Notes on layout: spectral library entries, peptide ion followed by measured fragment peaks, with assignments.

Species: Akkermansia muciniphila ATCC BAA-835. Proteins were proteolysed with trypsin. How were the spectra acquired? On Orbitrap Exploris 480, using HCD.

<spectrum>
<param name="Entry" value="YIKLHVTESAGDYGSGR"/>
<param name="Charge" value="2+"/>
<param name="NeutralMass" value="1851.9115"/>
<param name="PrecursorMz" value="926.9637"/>
<x>1099.464 918.995 1335.591 175.119 1198.532 129.102 849.950 910.430 539.257 651.329 103.054 518.335 788.890 754.464 897.981 1448.674 655.392 668.298 906.994 869.373 1680.878 918.464 103.115 998.417 249.160 500.325 627.398 909.450 727.374 840.945 103.044 917.962 405.251 1314.665 724.840 383.266 277.155 711.304 905.994 251.151</x>
<int>100 98 88 68 65 62 60 59 54 45 42 42 41 32 28 27 27 25 23 23 21 21 20 20 20 19 18 18 17 17 16 14 14 13 12 10 10 10 10 9</int>
<label>"y11" "" "y13" "y1" "y12" "" "" "" "y5" "" "" "b4" "y15^2" "b6" "" "y14" "b5" "y13^2" "" "y9" "" "precursor-18^2 M+1" "" "y10" "a2" "b4-18" "a5" "" "" "" "" "precursor-18^2" "b3" "b12" "y14^2" "" "b2" "y7" "" "internal LH"</label>
</spectrum>
Certainty: almost certain

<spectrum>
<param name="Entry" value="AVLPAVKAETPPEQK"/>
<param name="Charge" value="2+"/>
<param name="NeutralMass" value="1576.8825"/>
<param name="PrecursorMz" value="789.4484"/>
<x>647.853 1294.699 598.319 704.395 171.113 1027.541 899.446 338.180 699.368 980.578 697.386 284.196 143.117 268.165 129.102 275.171 828.410 1126.609 169.097 1197.647 396.260 501.268 258.144 780.912 551.352 879.533 639.342 452.286 1303.721 381.250 1148.595 147.113 780.444 257.160 1014.444 1020.536 693.689 638.850 1058.559 694.018</x>
<int>100 47 40 32 25 22 21 11 11 10 9 9 9 9 8 8 7 7 7 6 6 6 6 5 5 5 5 5 5 5 4 4 4 4 4 4 3 3 3 3</int>
<label>"y12^2" "y12" "y5" "y13^2" "b2" "y9" "y8" "" "y6" "b10" "" "b3" "a2" "internal PAV" "y1-18" "y2" "y7" "y10" "internal PA" "y11" "internal PAVK" "y4" "y2-17" "" "b6" "b9" "y12-17^2" "b5" "b13" "b4" "" "y1" "precursor-18^2" "y2-18" "" "" "" "y12-18^2" "" ""</label>
</spectrum>
Certainty: almost certain